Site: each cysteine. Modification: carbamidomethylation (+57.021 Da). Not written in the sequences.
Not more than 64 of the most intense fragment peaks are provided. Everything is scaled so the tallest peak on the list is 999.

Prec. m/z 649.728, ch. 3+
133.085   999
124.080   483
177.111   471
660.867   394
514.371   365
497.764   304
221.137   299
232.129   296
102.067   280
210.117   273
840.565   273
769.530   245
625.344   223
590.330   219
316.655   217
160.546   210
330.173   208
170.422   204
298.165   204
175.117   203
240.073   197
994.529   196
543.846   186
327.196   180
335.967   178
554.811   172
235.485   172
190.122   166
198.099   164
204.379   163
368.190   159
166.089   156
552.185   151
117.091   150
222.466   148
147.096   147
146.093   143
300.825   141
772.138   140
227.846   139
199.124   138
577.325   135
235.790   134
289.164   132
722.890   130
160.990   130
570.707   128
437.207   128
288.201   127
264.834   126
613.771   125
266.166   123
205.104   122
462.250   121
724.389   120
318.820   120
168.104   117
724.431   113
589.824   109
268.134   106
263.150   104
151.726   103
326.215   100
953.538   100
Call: AGPAALSAAAAAALAAALLLLR, 90%
Modified residues: none; Chemical formula: C88H155N25O24; Calculated mass: 1946.1677 Da; Matched intensity: 13%; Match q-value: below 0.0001; Observed mass: 1946.162 Da
Fragment matches:
175.12 → y1+
288.20 → y2+
368.19 → b5+
514.37 → y4+
769.53 → y7+
840.57 → y8+
994.53 → b13+

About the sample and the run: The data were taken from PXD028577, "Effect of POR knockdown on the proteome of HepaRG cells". Organism(s): Homo sapiens. Sample conditions: strain: HepaRG; material: differentiated HepaRG cells; genotype: vector control. Enzyme: trypsin. Spectra were acquired on 6550 iFunnel Q-TOF LC/MS.